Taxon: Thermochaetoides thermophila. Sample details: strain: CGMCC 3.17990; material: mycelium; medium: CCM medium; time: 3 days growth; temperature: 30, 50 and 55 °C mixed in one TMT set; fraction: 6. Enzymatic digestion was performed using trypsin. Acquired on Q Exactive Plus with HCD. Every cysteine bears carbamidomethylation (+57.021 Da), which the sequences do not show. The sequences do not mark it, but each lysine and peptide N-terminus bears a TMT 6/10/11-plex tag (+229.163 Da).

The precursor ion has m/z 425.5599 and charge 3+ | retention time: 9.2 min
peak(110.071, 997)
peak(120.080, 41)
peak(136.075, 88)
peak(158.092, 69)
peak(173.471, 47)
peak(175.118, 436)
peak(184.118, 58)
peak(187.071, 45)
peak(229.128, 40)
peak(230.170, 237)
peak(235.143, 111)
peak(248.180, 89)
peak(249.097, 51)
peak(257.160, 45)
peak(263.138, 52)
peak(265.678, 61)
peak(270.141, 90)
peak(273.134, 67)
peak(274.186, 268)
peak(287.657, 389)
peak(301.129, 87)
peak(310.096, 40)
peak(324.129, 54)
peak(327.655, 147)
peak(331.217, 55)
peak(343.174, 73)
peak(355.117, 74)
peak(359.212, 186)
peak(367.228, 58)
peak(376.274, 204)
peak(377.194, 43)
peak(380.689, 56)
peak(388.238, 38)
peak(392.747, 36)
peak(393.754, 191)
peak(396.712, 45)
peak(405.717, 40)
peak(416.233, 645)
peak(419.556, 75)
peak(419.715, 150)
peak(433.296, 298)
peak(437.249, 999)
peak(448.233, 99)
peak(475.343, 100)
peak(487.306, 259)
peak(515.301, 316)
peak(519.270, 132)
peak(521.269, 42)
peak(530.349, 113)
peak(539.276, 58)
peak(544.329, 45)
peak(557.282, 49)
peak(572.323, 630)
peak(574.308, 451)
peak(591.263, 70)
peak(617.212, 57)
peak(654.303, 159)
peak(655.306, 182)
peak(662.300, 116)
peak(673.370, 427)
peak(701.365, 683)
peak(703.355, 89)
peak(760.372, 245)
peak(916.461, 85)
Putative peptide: EGVGEHYVR
Estimated confidence: 99%
Modifications: only the fixed ones; Error: -3.1 ppm; Intensity explained: 75%; Backbone bonds with an ion: 8 of 8; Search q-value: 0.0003; Organism: Chaetomium thermophilum
Fragment matches:
y1: 175.118
y2: 274.186
y3: 437.249
y4: 574.308
y4²⁺: 287.657
y5: 703.355
y6: 760.372
y6²⁺: 380.689
y8: 916.461
b1: 359.212
b2: 416.233
b3: 515.301
b4: 572.323
b5: 701.365
b6²⁺: 419.715
y1-NH3: 158.092
y2-NH3: 257.160
y4-NH3: 557.282
y5-H2O²⁺: 343.174
a1: 331.217
a2: 388.238
a3: 487.306
a4: 544.329
a5: 673.370
precursor-H2O³⁺: 419.556
GE internal: 187.071
YV-CO internal: 235.143
YV internal: 263.138
HY-CO internal: 273.134
HY internal: 301.129
GEH internal: 324.129
imm H: 110.071
imm Y: 136.075
intact tag: 230.170